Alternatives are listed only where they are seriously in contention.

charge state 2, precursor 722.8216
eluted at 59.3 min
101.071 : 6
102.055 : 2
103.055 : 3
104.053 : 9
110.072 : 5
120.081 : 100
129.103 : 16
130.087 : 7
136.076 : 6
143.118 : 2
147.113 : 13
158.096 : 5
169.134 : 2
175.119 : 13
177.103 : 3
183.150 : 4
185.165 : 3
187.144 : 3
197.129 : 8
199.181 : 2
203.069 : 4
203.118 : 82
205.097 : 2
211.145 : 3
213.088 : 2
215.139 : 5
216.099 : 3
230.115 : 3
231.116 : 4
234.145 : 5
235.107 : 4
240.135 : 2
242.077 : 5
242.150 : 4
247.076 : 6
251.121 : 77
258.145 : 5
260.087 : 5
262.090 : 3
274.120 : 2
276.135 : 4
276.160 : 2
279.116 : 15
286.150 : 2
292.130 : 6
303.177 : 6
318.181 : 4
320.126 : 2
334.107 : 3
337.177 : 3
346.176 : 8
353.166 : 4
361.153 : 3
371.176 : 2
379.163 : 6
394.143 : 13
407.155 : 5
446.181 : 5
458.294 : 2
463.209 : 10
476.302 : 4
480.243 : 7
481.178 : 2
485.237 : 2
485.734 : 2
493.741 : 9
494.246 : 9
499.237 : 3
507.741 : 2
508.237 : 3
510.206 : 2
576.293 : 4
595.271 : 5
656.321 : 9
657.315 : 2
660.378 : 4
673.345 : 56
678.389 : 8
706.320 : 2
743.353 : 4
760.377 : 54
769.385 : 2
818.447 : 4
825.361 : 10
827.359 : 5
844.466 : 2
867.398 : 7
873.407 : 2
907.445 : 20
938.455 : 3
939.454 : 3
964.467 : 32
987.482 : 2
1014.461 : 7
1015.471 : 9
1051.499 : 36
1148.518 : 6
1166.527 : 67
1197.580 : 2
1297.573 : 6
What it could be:
#1 FMDSGFSPLC[+57.0215]QR	high
Modified residues: carbamidomethylation on C10 | Molecular formula: C62H93N17O19S2 | Calculated monoisotopic mass: 1443.6275 Da | Bonds covered: 11 of 11 | Protein: Acetyl-CoA carboxylase 2 (ACACB, O00763) | Residues: 1354-1365 | Taxon: Homo sapiens | Observed mass: 1443.629 Da | Stretches of unproven order: none
Fragment matches:
y1: 175.119
y2: 303.177
y3: 463.209
y4: 576.293
y5: 673.345
y6: 760.377
y7: 907.445
y8: 964.467
y9: 1051.499
y10: 1166.527
y11: 1297.573
b2: 279.116
b3: 394.143
b4: 481.178
y2-NH3: 286.150
y3-NH3: 446.181
y5-NH3: 656.321
y6-NH3: 743.353
y10-H2O: 1148.518
a2: 251.121
int. GF-CO: 177.103
int. PL-CO: 183.150
int. GF: 205.097
int. PL: 211.145
int. FS: 235.107
int. DSG-H2O: 242.077
int. MD: 247.076
int. DSG: 260.087
int. LC[+57.0215]: 274.120
int. SGF: 292.130
int. MDS: 334.107
int. PLC[+57.0215]: 371.176
int. SGFS: 379.163
int. DSGF: 407.155
int. PLC[+57.0215]Q: 499.237
immonium Q: 101.071
immonium M: 104.053
immonium F: 120.081

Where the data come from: The sample material stems from Homo sapiens. Conditions of this sample: material: liver tissue; method: LC-MS/MS, Q Exactive HF. Fragmentation type: HCD.